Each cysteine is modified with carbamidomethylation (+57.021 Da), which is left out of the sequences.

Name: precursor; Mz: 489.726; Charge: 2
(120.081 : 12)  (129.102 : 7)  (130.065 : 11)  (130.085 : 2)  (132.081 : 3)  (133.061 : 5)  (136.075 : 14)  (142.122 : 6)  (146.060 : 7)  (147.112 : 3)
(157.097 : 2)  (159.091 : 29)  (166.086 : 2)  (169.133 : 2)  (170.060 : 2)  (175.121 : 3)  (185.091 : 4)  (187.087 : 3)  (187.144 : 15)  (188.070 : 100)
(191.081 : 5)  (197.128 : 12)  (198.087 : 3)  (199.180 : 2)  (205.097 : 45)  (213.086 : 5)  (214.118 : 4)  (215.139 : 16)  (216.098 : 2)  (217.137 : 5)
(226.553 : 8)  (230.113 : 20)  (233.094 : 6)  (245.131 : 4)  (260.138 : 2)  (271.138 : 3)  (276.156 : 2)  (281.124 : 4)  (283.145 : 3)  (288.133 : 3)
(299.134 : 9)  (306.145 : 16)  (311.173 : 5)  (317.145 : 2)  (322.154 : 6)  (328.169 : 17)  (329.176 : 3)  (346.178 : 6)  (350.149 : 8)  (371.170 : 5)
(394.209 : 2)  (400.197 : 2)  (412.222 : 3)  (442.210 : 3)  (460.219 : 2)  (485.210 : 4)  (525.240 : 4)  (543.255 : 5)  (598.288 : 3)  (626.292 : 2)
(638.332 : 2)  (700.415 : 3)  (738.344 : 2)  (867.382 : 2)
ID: no reliable match
Neutral mass: 977.437 Da

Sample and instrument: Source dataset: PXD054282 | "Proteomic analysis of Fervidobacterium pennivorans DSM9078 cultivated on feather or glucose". The sample comes from Fervidobacterium pennivorans DSM 9078. Experimental condition: strain: DSM 9078; genome: CP003260. Peptides were generated by digestion with trypsin. Mass spectrometer: Orbitrap Exploris 480.